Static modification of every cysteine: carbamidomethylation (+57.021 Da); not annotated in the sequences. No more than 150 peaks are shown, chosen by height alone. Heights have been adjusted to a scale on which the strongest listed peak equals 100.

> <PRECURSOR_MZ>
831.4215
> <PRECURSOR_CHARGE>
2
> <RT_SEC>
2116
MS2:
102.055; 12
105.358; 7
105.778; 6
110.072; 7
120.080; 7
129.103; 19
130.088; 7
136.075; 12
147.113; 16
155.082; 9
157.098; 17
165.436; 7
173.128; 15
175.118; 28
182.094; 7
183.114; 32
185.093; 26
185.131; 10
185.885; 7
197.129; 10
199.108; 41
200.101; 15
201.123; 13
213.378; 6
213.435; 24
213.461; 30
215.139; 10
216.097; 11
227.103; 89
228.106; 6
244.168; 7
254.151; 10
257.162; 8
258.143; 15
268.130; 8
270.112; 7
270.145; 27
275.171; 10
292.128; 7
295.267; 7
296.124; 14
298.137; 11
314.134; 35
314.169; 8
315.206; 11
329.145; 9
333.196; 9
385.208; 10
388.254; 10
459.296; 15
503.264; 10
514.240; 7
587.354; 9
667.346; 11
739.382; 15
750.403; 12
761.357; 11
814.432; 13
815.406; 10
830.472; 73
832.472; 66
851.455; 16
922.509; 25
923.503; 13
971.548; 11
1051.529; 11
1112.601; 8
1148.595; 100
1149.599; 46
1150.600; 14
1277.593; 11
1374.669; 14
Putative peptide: VTSPEPEATYQALQK
Certainty: 99%
Calculated monoisotopic mass: 1660.8308 Da
Precursor mass error: -1.4 ppm
Intensity explained: 41%
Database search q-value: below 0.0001
From protein: Chaperone protein ClpB (clpB, P9WPD1)
Measured neutral mass: 1660.828 Da
Order not shown by the fragments: V1-T2
Peak identities: immonium E (102.055); y1-18 (129.103); y1-17 (130.088); immonium Y (136.075); y1 (147.113); a2 (173.128); b2-18 (183.114); b2 (201.123); y2-18 (257.162); y2-17 (258.143); b3-18 (270.145); y2 (275.171); SPE-18 internal (296.124); SPE internal (314.134); b4 (385.208); y3 (388.254); y4 (459.296); y5 (587.354); y6 (750.403); y7 (851.455); y8 (922.509); y9 (1051.529); y10 (1148.595); y10 isotope (1149.599); y10 2nd isotope (1150.600); y12 (1374.669)

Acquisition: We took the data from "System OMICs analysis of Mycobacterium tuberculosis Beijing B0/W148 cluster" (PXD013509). Organism: Mycobacterium tuberculosis. The proteins had been digested by trypsin. Recorded on Q Exactive.